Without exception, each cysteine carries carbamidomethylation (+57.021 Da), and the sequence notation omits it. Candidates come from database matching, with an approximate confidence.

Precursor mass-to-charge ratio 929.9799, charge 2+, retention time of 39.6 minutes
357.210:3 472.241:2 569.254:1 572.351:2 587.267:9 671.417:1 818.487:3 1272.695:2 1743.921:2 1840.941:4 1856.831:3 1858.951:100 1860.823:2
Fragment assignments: 357.210 = b3; 472.241 = b4; 569.254 = b5-H2O; 572.351 = y5; 587.267 = b5; 671.417 = y6; 818.487 = y7; 1272.695 = y11; 1743.921 = y15; 1858.951 = precursor
Call: DKIDDPDEIFVGQVIR (90%)
Mods: none | Calculated monoisotopic mass: 1857.9472 Da | Mass error: -1.1 ppm | Matched intensity: 93% | Protein match: Potassium binding protein Kbp (CCNA_02779, A0A0H3C9Z0) | Residues: 429-444 | Precursor neutral mass: 1857.945 Da | Stretches of unproven order: K2-I3, P6-I9, G12-R16

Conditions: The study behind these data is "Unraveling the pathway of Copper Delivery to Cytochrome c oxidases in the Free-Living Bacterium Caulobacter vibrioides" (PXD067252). The biological source of the sample is Caulobacter vibrioides NA1000. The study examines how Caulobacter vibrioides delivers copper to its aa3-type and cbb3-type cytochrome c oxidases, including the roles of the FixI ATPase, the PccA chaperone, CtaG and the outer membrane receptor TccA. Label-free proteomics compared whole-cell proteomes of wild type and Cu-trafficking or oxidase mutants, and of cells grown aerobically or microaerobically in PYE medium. Sample conditions: strain: NA1000; material: whole cells. The digestion used trypsin. Analysis was carried out on timsTOF Pro.